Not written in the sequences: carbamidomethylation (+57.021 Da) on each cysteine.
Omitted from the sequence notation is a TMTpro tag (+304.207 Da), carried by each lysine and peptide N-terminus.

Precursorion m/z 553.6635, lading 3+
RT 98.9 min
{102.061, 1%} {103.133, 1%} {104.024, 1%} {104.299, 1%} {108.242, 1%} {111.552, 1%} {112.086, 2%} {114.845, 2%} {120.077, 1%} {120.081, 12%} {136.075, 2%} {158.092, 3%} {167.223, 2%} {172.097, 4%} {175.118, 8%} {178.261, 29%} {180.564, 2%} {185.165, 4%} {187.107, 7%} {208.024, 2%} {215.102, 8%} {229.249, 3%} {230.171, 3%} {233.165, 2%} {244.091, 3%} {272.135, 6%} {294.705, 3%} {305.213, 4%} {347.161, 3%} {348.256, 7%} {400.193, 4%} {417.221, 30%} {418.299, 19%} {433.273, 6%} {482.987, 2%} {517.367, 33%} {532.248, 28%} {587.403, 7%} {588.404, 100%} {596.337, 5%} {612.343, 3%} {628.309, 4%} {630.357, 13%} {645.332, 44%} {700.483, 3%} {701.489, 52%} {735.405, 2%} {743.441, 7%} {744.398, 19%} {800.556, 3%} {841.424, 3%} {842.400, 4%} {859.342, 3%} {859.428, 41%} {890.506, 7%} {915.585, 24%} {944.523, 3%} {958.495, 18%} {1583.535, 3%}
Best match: LVAIVDVIDQNR (prob. 99%)
Elemental formula: C67[13C]7H128N18[15N]2O22 | Theoretical neutral mass: 1657.9688 Da | Precursor mass error: -0.1 ppm | Cleavages seen: 10 of 11 | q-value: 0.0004
Fragment matches: 112.086 -> imm. R-17; 158.092 -> y1-17; 175.118 -> y1; 187.107 -> internal VD-28; 215.102 -> internal VD; 244.091 -> internal DQ; 272.135 -> y2-17; 305.213 -> intact tag; 400.193 -> y3-17; 417.221 -> y3; 418.299 -> b1; 517.367 -> b2; 532.248 -> y4; 588.404 -> b3; 612.343 -> y11-18^2+; 628.309 -> y5-17; 645.332 -> y5; 701.489 -> b4; 744.398 -> y6; 800.556 -> b5; 841.424 -> y7-18; 842.400 -> y7-17; 859.428 -> y7; 915.585 -> b6; 958.495 -> y8

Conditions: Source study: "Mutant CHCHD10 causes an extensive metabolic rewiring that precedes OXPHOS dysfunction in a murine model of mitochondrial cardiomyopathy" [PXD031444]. The sample material stems from Mus musculus. Digestion was done with trypsin. The mass spectrometer used was Orbitrap Fusion Lumos, with HCD as the fragmentation method.